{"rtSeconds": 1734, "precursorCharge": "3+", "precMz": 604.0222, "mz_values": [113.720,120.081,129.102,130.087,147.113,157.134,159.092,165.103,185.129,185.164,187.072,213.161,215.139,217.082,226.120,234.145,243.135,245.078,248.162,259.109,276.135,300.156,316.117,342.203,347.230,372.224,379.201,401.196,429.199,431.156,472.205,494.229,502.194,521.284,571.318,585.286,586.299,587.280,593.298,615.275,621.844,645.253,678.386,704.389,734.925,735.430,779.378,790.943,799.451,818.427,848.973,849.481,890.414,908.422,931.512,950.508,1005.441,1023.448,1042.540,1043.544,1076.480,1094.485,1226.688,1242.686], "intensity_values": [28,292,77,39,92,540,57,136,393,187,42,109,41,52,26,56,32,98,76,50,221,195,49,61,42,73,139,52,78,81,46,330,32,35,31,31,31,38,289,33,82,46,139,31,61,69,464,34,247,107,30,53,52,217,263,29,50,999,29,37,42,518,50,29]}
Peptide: IVEIITGVIRGESAPQK [0.99]
Modified residues: none | Formula: C80H140N22O25 | Intensity explained: 18% | Bonds covered: 8 of 16 | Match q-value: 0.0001 | Organism: Methanococcus maripaludis | Measured neutral mass: 1809.045 Da | Order not fixed by the main ion series: G7-A14, P15-Q16
Explained peaks: 147.11 y1 +K, 372.22 y3 +PQ, 571.32 y11(2+), 1242.69 y12 +T, 621.84 y12(2+), 678.39 y13(2+) +I, 734.93 y14(2+) +I, 799.45 y15(2+) +E, 848.97 y16(2+) +V, 213.16 b2 +IV, 342.20 b3 +E, 129.10 y1-H2O, 130.09 y1-NH3, 790.94 y15-NH3(2+), 185.16 a2, 735.43 y14(2+) 13C, 849.48 y16(2+) 13C
Probable co-eluting peptide: LADEWVDMTK [z=2] - 185.13 b2, 248.16 y2, 300.16 b3, 379.20 y3, 429.20 b4, 494.23 y4, 593.30 y5, 615.28 b5, 779.38 y6, 908.42 y7, 1023.45 y8, 1094.49 y9

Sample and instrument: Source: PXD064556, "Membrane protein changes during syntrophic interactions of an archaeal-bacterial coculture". Organisms in this study: Nitratidesulfovibrio vulgaris str. Hildenborough and Methanococcus maripaludis S2. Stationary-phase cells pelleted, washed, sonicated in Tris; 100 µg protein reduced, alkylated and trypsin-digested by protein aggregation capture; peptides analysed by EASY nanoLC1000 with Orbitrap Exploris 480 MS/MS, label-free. Conditions of this sample: treatment: monoculture; material: whole cells; medium: CCMA medium, anaerobic, 37 °C; time: stationary phase. The proteins had been digested by trypsin. Fragmentation: HCD; instrument: Orbitrap Exploris 480.